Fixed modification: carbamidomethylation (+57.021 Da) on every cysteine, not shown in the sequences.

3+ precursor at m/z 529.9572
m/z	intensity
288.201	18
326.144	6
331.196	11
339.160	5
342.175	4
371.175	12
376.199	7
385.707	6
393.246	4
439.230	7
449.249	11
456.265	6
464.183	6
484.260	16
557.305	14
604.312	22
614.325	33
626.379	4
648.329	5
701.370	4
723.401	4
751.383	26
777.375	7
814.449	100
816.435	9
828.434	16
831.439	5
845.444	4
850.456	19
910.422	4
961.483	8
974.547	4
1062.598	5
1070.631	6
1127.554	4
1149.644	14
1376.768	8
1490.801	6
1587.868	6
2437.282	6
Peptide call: PNNLSLVVHGPGDLR
Assignment confidence: confident
Modified residues: none
Precursor error: -2.0 ppm
Cleavages seen: 10 of 14
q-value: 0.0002
Protein's organism: Homo sapiens
Assignments: 288.201 y(2) +LR, 557.305 y(5) +PGD, 614.325 y(6) +G, 751.383 y(7) +H, 376.199 y(7) 2+, 850.456 y(8) +V, 1062.598 y(10) +LV, 1149.644 y(11) +S, 1376.768 y(13) +NL, 1490.801 y(14) +N, 326.144 b(3) +PNN, 439.230 b(4) +L, 974.547 b(9), 1587.868 p, 342.175 internal NNL

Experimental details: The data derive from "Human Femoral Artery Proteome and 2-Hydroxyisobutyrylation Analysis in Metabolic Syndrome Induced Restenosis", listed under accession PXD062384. This sample is of Homo sapiens origin. Proteins were subjected to digestion with trypsin. Analysis was carried out on timsTOF Pro. Fragment peaks have been charge-reduced to 1+ wherever their charge could be determined.